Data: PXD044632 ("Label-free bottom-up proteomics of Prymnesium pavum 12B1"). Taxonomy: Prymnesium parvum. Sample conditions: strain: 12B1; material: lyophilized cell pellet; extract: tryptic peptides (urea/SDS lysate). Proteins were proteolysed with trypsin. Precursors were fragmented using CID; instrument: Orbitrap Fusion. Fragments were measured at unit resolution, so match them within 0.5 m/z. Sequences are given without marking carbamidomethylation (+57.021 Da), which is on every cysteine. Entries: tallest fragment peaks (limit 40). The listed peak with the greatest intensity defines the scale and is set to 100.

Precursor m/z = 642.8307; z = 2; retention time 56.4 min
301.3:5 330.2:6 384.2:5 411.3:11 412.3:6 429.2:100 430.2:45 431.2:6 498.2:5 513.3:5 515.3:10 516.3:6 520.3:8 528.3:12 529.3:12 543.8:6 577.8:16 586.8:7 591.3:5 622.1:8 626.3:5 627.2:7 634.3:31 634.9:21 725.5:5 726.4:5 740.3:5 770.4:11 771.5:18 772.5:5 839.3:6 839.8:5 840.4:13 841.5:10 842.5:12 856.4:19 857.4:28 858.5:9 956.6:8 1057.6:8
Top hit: MPTNAELVPGAGK [90%]
PTMs: none
Chemical formula: C55H93N15O18S
Theoretical neutral mass: 1283.6544 Da
Mass error: -5.9 ppm
Backbone bonds with an ion: 5 of 12
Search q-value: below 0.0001
Residues whose order the peaks leave open: M1-T3, E6-L7, P9-K13
Peak annotations:
* 330.2 = b3
* 411.3 = y5-H2O
* 429.2 = y5
* 498.2 = b5-NH3
* 515.3 = b5
* 528.3 = y6
* 626.3 = b6-H2O
* 627.2 = b6-NH3
* 634.3 = precursor-H2O++
* 740.3 = b7-NH3
* 770.4 = y8
* 839.3 = b8-NH3
* 841.5 = y9
* 856.4 = b8